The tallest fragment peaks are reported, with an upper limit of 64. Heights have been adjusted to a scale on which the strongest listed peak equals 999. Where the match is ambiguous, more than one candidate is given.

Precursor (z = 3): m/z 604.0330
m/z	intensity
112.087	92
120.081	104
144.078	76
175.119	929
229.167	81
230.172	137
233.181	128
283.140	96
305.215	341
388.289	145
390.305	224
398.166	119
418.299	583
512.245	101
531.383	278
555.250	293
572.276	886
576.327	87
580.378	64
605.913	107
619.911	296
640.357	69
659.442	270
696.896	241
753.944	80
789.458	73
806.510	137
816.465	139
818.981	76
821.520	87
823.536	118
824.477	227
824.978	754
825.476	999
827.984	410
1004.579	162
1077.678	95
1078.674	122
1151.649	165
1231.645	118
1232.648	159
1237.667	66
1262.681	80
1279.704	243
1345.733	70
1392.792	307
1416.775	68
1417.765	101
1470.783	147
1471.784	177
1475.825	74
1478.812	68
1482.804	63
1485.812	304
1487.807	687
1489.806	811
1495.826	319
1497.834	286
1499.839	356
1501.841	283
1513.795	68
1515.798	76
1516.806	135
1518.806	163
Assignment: (+304.21)-IIQFK(+304.21)PGQDR
Estimated confidence: almost certain
Other possibilities: none found
Elemental formula: C70[13C]14H138N18[15N]4O21
Precursor error: +0.8 ppm
Backbone bonds with an ion: 6 of 9
Protein match: Glucosamine-6-phosphate deaminase 2 (GNPDA2, Q8TDQ7)
Protein positions: 24-33
Observed mass: 1809.077 Da
Order not fixed by the main ion series: P6-D9
Peaks accounted for: 175.119: y1, 572.276: y5, 1004.579: y6, 1151.649: y7, 576.327: y7^2, 1279.704: y8, 640.357: y8^2, 1392.792: y9, 696.896: y9^2, 418.299: b1, 531.383: b2, 659.442: b3, 806.510: b4, 619.911: b5^2, 555.250: y5-NH3, 1262.681: y8-NH3, 390.305: a1, 283.140: internal PGQ, 398.166: internal PGQD, 821.520: internal IQFK(+304.21), 112.087: immonium R-NH3, 120.081: immonium F, 305.215: whole tag

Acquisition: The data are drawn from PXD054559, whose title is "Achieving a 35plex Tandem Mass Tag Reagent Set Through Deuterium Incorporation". Sample origin: Homo sapiens. Sample conditions: material: cells. Proteins were digested with trypsin. How were the ions fragmented? By HCD.